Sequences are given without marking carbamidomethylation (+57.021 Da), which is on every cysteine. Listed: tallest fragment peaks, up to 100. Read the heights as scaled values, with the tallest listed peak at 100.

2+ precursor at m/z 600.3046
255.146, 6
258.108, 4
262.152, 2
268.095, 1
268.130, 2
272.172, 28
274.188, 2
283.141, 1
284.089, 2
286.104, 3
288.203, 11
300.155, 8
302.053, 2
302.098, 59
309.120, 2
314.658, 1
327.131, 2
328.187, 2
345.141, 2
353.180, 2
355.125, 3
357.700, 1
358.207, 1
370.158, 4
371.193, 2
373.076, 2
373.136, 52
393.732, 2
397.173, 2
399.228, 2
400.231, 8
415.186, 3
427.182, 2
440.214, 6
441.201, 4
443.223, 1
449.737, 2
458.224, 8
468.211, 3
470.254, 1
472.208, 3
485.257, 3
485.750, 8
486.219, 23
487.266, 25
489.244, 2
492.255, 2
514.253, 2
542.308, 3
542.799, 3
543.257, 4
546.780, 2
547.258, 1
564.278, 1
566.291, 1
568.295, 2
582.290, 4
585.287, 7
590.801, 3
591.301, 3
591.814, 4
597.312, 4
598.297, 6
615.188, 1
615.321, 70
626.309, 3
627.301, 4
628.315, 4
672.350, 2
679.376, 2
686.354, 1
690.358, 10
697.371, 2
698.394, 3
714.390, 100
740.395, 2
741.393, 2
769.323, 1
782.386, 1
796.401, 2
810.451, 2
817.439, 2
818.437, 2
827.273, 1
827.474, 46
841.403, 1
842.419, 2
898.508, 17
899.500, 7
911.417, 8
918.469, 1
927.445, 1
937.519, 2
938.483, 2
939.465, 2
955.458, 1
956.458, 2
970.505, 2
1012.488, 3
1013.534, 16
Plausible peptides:
#1 DADALVQSQPR (prob. 99%)
Modifications: none; Calculated mass: 1198.5942 Da; Mass error: +0.4 ppm; Bond coverage: 8 of 10; Protein: Methyltransferase domain-containing protein (MXAN_7068, Q1CWP2); Measured neutral mass: 1198.595 Da; Residues the ladder does not order: D1-A2, P10-R11
Marked peaks: 272.172 [y2+] | 400.231 [y3+] | 487.266 [y4+] | 615.321 [y5+] | 714.390 [y6+] | 357.700 [y6++] | 827.474 [y7+] | 898.508 [y8+] | 1013.534 [y9+] | 302.098 [b3+] | 373.136 [b4+] | 486.219 [b5+] | 585.287 [b6+] | 255.146 [y2-NH3+] | 597.312 [y5-H2O+] | 598.297 [y5-NH3+] | 810.451 [y7-NH3+] | 284.089 [b3-H2O+] | 355.125 [b4-H2O+] | 468.211 [b5-H2O+] | 911.417 [b9-NH3+] | 345.141 [a4+] | 458.224 [a5+] | 591.301 [parent-H2O++] | 258.108 [int(ADA)] | 300.155 [int(DAL)] | 371.193 [int(ADAL)] | 443.223 [int(VQSQ)]

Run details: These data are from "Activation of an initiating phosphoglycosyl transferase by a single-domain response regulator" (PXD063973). The material is from Myxococcus xanthus DK 1622. Sample conditions: strain: DK1622 background; material: cells. Enzyme: trypsin. Spectra from Orbitrap Exploris 480, fragmentation method HCD.